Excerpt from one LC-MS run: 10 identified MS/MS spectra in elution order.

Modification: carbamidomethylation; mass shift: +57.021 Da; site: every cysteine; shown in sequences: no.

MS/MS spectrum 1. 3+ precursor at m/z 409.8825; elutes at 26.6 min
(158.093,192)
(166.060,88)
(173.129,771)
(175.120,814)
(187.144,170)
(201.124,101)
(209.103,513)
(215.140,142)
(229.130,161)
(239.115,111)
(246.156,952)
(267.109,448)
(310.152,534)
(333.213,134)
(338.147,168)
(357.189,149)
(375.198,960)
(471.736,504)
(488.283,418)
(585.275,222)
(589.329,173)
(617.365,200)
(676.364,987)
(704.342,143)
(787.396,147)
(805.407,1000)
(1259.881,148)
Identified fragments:
- y(1)-NH3, 158.093
- y(1), 175.120
- a(2), 187.144
- internal AH, 209.103
- b(2), 215.140
- y(2)-NH3, 229.130
- internal HE-CO, 239.115
- y(2), 246.156
- internal HE, 267.109
- internal TAH, 310.152
- internal AHE, 338.147
- y(3)-H2O, 357.189
- y(3), 375.198
- y(8)^2, 471.736
- y(4), 488.283
- y(5), 589.329
- y(6), 676.364
- y(7)-H2O, 787.396
- y(7), 805.407
Putative peptide: LTAHESTIEAR (prob. 0.99)

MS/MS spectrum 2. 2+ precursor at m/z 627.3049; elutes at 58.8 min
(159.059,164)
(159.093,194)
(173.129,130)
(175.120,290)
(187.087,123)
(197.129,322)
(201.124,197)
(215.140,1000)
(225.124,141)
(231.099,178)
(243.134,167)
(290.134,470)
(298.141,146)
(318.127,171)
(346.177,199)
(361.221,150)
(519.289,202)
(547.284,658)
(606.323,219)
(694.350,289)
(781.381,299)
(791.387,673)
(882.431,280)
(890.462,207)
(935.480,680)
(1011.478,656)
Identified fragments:
- y(1), 175.120
- a(2), 215.140
- b(2)-H2O, 225.124
- internal ET, 231.099
- b(2), 243.134
- internal ETS, 318.127
- y(3), 361.221
- y(5), 547.284
- y(6), 694.350
- y(7), 781.381
- y(8), 882.431
- y(9), 1011.478
Putative peptide: EIETSFGEVSR (prob. 0.99)

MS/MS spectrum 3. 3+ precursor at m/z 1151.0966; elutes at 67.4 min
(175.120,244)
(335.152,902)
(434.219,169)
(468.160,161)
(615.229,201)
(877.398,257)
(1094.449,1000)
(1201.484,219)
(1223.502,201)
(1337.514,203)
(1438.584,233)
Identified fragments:
- y(1), 175.120
- y(2), 335.152
- y(3), 434.219
- b(4), 468.160
- b(5), 615.229
- y(7), 877.398
- y(9), 1094.449
- b(10), 1201.484
- y(10), 1223.502
- y(11), 1337.514
- y(12), 1438.584
Putative peptide: SGYCFEETNICTCDM[Oxidation]ETNEGCNSNQVCR (prob. 0.90)

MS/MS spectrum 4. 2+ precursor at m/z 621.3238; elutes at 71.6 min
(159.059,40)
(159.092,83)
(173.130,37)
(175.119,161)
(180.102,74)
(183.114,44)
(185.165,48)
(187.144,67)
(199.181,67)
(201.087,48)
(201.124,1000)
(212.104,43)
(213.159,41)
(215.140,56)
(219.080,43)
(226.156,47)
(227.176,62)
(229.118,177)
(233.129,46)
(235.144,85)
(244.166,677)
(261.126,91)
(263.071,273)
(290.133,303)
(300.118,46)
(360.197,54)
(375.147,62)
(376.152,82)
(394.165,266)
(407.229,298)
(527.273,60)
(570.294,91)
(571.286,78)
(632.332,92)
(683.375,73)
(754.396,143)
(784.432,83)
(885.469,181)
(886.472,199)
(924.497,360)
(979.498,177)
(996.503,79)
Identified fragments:
- internal TL-CO, 187.144
- a(2), 201.124
- internal TL, 215.140
- y(2)-H2O, 226.156
- b(2), 229.118
- internal YP-CO, 233.129
- y(2), 244.166
- internal YP, 261.126
- y(3), 407.229
- y(4), 570.294
- y(5), 683.375
- y(6), 784.432
- y(7), 885.469
- y(7) M+1, 886.472
- y(8)-NH3, 996.503
Putative peptide: DLQTTLYYPK (prob. 0.99)

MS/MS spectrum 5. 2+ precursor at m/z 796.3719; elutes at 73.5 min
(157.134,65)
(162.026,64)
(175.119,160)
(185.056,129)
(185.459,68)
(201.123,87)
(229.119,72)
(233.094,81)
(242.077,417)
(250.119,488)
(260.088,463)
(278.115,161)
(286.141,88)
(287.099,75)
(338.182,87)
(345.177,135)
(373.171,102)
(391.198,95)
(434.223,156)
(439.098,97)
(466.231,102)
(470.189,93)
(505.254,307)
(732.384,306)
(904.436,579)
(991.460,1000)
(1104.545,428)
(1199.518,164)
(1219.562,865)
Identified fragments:
- y(1), 175.119
- b(2)-H2O, 185.056
- internal LS, 201.123
- internal ID, 229.119
- b(3)-H2O, 242.077
- b(3), 260.088
- internal GID, 286.141
- internal GDN, 287.099
- a(4), 345.177
- b(4), 373.171
- y(3), 434.223
- b(5)-H2O, 470.189
- y(4), 505.254
- y(6), 732.384
- y(8), 904.436
- y(9), 991.460
- y(10), 1104.545
- y(11), 1219.562
Putative peptide: DSGIDLSGDNLAMQR (prob. 0.99)

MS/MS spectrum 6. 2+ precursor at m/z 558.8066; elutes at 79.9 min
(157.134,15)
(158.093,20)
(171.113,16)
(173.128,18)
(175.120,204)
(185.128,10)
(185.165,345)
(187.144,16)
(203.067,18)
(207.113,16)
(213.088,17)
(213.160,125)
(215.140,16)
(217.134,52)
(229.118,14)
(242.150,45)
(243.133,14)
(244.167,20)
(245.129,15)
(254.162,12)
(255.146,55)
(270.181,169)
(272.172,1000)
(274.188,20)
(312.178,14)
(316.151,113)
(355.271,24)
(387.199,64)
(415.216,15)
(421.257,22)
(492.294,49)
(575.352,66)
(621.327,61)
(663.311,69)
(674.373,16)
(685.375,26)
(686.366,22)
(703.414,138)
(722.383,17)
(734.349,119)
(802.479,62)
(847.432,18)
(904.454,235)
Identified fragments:
- internal LA-CO, 157.134
- y(1)-NH3, 158.093
- internal GL, 171.113
- y(1), 175.120
- internal LA, 185.128
- a(2), 185.165
- internal DP, 213.088
- b(2), 213.160
- internal GLA, 242.150
- y(2)-H2O, 254.162
- y(2)-NH3, 255.146
- b(3), 270.181
- y(2), 272.172
- y(3), 387.199
- y(7)-H2O^2, 415.216
- y(5), 663.311
- y(6), 734.349
- y(7), 847.432
- y(8), 904.454
Putative peptide: LVGLAFEDPR (prob. 0.99)

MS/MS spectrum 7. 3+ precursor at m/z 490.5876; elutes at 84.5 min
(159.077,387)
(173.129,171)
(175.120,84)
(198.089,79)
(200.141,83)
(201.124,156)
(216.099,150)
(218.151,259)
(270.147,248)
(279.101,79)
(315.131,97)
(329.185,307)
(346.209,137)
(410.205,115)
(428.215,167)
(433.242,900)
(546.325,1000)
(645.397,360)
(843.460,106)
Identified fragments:
- b(2), 159.077
- internal SQ-H2O, 198.089
- y(2)-H2O, 200.141
- y(2)-NH3, 201.124
- internal SQ, 216.099
- y(2), 218.151
- b(4)-H2O, 315.131
- y(3)-NH3, 329.185
- y(3), 346.209
- b(5)-H2O, 428.215
- y(4), 433.242
- y(5), 546.325
- y(6), 645.397
- y(8)-H2O, 843.460
Putative peptide: SASSLYDTVLSQAK (prob. 0.90)

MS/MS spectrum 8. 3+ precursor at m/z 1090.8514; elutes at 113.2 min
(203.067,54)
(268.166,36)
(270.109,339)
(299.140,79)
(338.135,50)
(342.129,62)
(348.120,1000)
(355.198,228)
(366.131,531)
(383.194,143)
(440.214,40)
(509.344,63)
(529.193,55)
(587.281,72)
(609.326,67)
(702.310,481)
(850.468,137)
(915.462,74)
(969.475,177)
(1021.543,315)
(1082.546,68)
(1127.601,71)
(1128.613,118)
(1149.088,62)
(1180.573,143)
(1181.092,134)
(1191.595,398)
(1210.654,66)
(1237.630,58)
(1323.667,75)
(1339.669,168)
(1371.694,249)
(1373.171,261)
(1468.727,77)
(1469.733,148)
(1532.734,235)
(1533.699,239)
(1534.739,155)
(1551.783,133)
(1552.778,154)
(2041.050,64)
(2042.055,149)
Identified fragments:
- b(2), 203.067
- internal PLG, 268.166
- internal PGD, 270.109
- a(3), 338.135
- internal PED, 342.129
- b(3)-H2O, 348.120
- internal KPE, 355.198
- b(3), 366.131
- internal PGDI, 383.194
- internal PGDIG, 440.214
- internal PLGLK, 509.344
- b(4), 529.193
- internal PGDIGF, 587.281
- y(5), 609.326
- y(10)-CH4SO, 1127.601
- y(21)^2, 1180.573
- y(10), 1191.595
- y(25)^2, 1371.694
- y(13)-CH4SO, 1468.727
- y(13), 1532.734
- y(27)^2, 1534.739
- y(18), 2041.050
- y(18) M+1, 2042.055
Putative peptide: DSYYPGDIGFDPLGLKPEDPEELNTM[Oxidation]ITK (prob. 0.90)

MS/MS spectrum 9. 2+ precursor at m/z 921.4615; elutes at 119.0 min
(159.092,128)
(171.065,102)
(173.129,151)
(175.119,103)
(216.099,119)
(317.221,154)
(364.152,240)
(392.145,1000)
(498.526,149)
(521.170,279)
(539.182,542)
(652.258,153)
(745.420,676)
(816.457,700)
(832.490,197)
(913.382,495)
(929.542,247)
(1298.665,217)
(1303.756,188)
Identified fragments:
- internal SGA, 216.099
- y(3), 317.221
- a(3), 364.152
- b(3), 392.145
- b(4)-H2O, 521.170
- b(4), 539.182
- b(5), 652.258
- y(9), 745.420
- y(10), 816.457
- b(7), 913.382
- y(11), 929.542
- y(14), 1303.756
Putative peptide: [Acetyl]-SDFM[Oxidation]INFLAGGVSGAVAK (prob. 0.90)

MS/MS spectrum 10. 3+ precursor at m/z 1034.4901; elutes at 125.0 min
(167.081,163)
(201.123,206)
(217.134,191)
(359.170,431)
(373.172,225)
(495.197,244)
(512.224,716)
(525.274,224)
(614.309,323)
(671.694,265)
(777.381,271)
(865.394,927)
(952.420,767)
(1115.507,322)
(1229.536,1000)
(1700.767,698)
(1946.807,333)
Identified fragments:
- b(2), 201.123
- internal NPF, 359.170
- b(4), 373.172
- internal PGGWN, 512.224
- b(6)-H2O, 525.274
- y(7), 865.394
- y(8), 952.420
- y(9), 1115.507
- y(10), 1229.536
- y(14), 1700.767
Putative peptide: ISGDIGLAYPGGWNPFNINYSPEEYAEK (prob. 0.90)

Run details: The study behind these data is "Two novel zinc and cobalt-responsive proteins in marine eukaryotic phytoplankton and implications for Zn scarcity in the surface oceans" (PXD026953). Conditions of this sample: organism: Thalassiosira pseudonana; strain: CCMP1335; material: whole cells; treatment: cobalt added (no zinc); time: log phase; medium: EDTA-buffered trace metal seawater medium. The digestion used trypsin. Instrument = Q Exactive.